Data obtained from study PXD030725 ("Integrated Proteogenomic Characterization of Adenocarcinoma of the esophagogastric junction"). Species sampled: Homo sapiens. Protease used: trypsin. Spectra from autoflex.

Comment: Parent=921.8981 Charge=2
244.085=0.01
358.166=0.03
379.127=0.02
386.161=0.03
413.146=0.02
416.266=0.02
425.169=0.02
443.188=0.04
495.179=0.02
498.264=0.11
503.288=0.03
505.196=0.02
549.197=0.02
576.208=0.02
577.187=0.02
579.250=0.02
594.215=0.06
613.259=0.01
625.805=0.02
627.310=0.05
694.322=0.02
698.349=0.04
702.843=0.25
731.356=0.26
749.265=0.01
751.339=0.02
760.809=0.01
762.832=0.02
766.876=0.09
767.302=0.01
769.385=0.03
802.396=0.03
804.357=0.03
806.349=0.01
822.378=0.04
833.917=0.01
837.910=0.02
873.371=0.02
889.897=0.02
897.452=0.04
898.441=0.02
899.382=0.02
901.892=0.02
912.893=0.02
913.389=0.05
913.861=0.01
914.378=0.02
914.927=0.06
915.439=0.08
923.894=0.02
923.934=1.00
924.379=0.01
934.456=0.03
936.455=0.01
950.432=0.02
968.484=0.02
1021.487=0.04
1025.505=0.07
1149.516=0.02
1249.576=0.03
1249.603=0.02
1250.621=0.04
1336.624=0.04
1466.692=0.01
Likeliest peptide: SGSM[+15.9949]QSPMSSQDTSQLR
Conf.: 90%
Modifications: oxidation on M4
Chemical formula: C70H119N23O31S2
Calculated mass: 1841.7884 Da
Error: -3.6 ppm
Share of listed intensity explained: 14%
Backbone bonds with an ion: 8 of 16
Protein match: von Willebrand factor A domain-containing protein 5A (VWA5A, O00534)
Taxon: Homo sapiens
Observed mass: 1841.782 Da
Residues the ladder does not order: S1-S3, P7-M8, S10-T13, Q15-R17
Interpreted peaks: b4 (379.127), y3 (416.266), b5-CH4SO (443.188), y4 (503.288), b6-H2O (576.208), b6-NH3 (577.187), b6 (594.215), y14^2 (806.349), precursor-CH4SO^2 (889.897), precursor-H2O^2 (912.893), precursor-NH3^2 (913.389), y8 (934.456), y9 (1021.487), y11 (1249.576), y12 (1336.624)